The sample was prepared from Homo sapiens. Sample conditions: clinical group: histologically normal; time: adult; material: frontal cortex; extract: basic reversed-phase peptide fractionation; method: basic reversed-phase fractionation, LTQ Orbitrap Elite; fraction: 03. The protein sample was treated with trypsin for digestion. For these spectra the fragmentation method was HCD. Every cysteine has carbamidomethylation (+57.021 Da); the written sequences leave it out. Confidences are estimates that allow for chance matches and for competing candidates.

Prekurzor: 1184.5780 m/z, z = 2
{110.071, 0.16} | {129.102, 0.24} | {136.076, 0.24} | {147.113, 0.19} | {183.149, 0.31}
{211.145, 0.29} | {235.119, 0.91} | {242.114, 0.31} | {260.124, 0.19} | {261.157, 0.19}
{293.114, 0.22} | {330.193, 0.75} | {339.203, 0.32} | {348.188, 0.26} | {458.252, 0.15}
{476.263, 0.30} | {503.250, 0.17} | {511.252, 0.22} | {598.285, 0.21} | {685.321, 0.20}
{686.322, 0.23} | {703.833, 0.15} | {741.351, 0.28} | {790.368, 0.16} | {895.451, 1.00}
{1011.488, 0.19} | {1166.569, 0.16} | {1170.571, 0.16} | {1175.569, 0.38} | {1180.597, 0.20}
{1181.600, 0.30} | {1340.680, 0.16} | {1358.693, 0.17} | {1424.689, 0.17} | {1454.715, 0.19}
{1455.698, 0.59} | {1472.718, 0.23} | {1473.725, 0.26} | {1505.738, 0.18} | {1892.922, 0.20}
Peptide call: HPLQPEEQEVGIDPLSSYSNK via the M+1 peak
How sure: fairly confident
Modifications: none | Elemental formula: C103H159N27O37 | Theoretical neutral mass: 2366.1390 Da | Backbone bonds with an ion: 10 of 20
Peak identities:
895.451,y8
235.119,b2
330.193,b3-H2O
1455.698,b13-NH3
1175.569,parent-NH3++
339.203,internal PLQ
183.149,internal PL-CO
1181.600,y11 isotope
476.263,b4
211.145,internal PL
348.188,y3
1473.725,b13 isotope
129.102,y1-H2O
136.076,imm(Y)
686.322,y6 isotope
1472.718,b13
511.252,y4
598.285,y5
1180.597,y11
685.321,y6
1454.715,b13-H2O
261.157,y2
147.113,y1
110.071,imm(H)
458.252,b4-H2O